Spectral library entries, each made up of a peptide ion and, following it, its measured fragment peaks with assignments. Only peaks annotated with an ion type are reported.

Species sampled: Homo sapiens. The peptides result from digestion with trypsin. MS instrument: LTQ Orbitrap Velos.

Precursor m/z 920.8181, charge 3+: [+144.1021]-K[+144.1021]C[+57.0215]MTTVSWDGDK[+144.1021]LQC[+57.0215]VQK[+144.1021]
* 145.109 -> 20 = whole tag
* 291.216 -> 56 = y(1)
* 401.264 -> 11 = y(2)-H2O
* 402.247 -> 19 = y(2)-NH3
* 417.308 -> 9 = b(1)
* 419.274 -> 19 = y(2)
* 518.344 -> 13 = y(3)
* 539.784 -> 7 = b(7)-H2O++
* 596.362 -> 91 = y(7)++
* 673.875 -> 7 = y(9)-NH3++
* 678.375 -> 26 = y(4)
* 682.386 -> 100 = y(9)++
* 708.378 -> 10 = b(3)
* 739.900 -> 9 = y(10)++
* 789.410 -> 13 = y(5)-NH3
* 791.416 -> 8 = b(4)-H2O
* 806.437 -> 20 = y(5)
* 876.454 -> 10 = y(12)++
* 892.465 -> 12 = b(5)-H2O
* 910.475 -> 7 = b(5)
* 914.810 -> 15 = precursor-H2O+++
* 978.013 -> 7 = b(13)++
* 991.537 -> 9 = b(6)-H2O
* 1009.546 -> 9 = b(6)
* 1172.580 -> 9 = y(17)++
* 1235.620 -> 8 = b(17)++
* 1363.767 -> 8 = y(9)
* 1397.679 -> 24 = b(9)
Posterior probability: 99%

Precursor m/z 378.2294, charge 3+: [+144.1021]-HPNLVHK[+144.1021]
* 110.071 -> 54 = imm H
* 145.108 -> 30 = whole tag
* 212.104 -> 31 = int(PN)
* 214.641 -> 54 = y(2)++
* 247.136 -> 57 = b(3)++
* 254.175 -> 7 = a(1)
* 282.170 -> 42 = b(1)
* 291.216 -> 100 = y(1)
* 303.679 -> 11 = b(4)++
* 325.188 -> 18 = int(PNL)
* 410.265 -> 12 = y(2)-H2O
* 426.267 -> 15 = y(6)++
* 428.275 -> 98 = y(2)
* 493.266 -> 54 = b(3)
* 527.344 -> 20 = y(3)
* 578.355 -> 13 = a(4)
* 606.350 -> 31 = b(4)
* 640.428 -> 9 = y(4)
Posterior probability: 99%

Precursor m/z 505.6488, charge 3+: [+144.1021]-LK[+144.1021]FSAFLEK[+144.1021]
* 120.081 -> 54 = imm F
* 145.108 -> 27 = whole tag
* 265.699 -> 21 = b(2)++
* 291.215 -> 100 = y(1)
* 339.233 -> 18 = b(3)++
* 373.744 -> 42 = b(4)-H2O++
* 382.750 -> 69 = b(4)++
* 402.247 -> 43 = y(2)-H2O
* 409.263 -> 26 = b(5)-H2O++
* 418.268 -> 73 = b(5)++
* 420.258 -> 83 = y(2)
* 491.802 -> 41 = b(6)++
* 499.644 -> 11 = precursor-H2O+++
* 533.342 -> 86 = y(3)
* 548.343 -> 7 = b(7)++
* 629.376 -> 23 = y(8)++
* 680.411 -> 47 = y(4)
* 746.481 -> 14 = b(4)-H2O
* 751.448 -> 24 = y(5)
* 764.493 -> 12 = b(4)
* 817.519 -> 14 = b(5)-H2O
* 835.529 -> 27 = b(5)
* 838.484 -> 16 = y(6)
Posterior probability: 99%

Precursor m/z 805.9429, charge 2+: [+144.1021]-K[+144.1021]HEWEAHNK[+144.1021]
* 110.072 -> 45 = imm H
* 145.108 -> 37 = whole tag
* 181.109 -> 8 = int(AH-CO)
* 209.104 -> 10 = int(AH)
* 252.110 -> 16 = int(HN)
* 267.110 -> 18 = int(HE)
* 291.216 -> 77 = y(1)
* 388.233 -> 39 = y(2)-NH3
* 405.260 -> 100 = y(2)
* 417.308 -> 15 = b(1)
* 499.771 -> 13 = b(5)++
* 525.290 -> 10 = y(3)-NH3
* 526.373 -> 21 = a(2)
* 535.288 -> 8 = b(6)++
* 542.319 -> 60 = y(3)
* 554.369 -> 26 = b(2)
* 582.233 -> 8 = int(HEWE)
* 613.357 -> 49 = y(4)
* 655.416 -> 11 = a(3)
* 683.411 -> 38 = b(3)
* 725.378 -> 8 = y(5)-NH3
* 742.399 -> 14 = y(5)
* 841.498 -> 14 = a(4)
* 869.490 -> 17 = b(4)
* 928.480 -> 13 = y(6)
* 998.536 -> 19 = b(5)
* 1194.585 -> 8 = y(8)
Posterior probability: 99%

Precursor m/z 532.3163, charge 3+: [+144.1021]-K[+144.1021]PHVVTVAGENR
* 110.072 -> 8 = imm H
* 175.120 -> 16 = y(1)
* 207.126 -> 13 = int(PH-CO)
* 235.121 -> 20 = int(PH)
* 272.138 -> 10 = y(2)-NH3
* 289.164 -> 24 = y(2)
* 326.216 -> 100 = b(3)++
* 375.750 -> 66 = b(4)++
* 417.310 -> 18 = b(1)
* 425.285 -> 31 = b(5)++
* 466.803 -> 54 = b(6)-H2O++
* 475.230 -> 25 = y(4)
* 475.809 -> 13 = b(6)++
* 529.241 -> 6 = y(5)-NH3
* 546.267 -> 56 = y(5)
* 623.429 -> 8 = a(3)
* 645.336 -> 37 = y(6)
* 651.423 -> 40 = b(3)
* 746.386 -> 86 = y(7)
* 845.455 -> 58 = y(8)
* 944.525 -> 9 = y(9)
Posterior probability: 99%

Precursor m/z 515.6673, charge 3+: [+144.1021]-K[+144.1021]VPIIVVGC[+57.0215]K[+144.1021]
* 145.109 -> 15 = whole tag
* 209.159 -> 6 = b(1)++
* 258.694 -> 13 = b(2)++
* 291.218 -> 46 = y(1)
* 307.221 -> 16 = b(3)++
* 363.764 -> 87 = b(4)++
* 417.310 -> 10 = b(1)
* 420.306 -> 70 = b(5)++
* 451.251 -> 20 = y(2)
* 469.841 -> 15 = b(6)++
* 508.273 -> 100 = y(3)
* 607.343 -> 70 = y(4)
* 698.525 -> 8 = a(4)
* 706.412 -> 34 = y(5)
* 726.520 -> 39 = b(4)
* 819.498 -> 10 = y(6)
* 839.605 -> 22 = b(5)
Posterior probability: 99%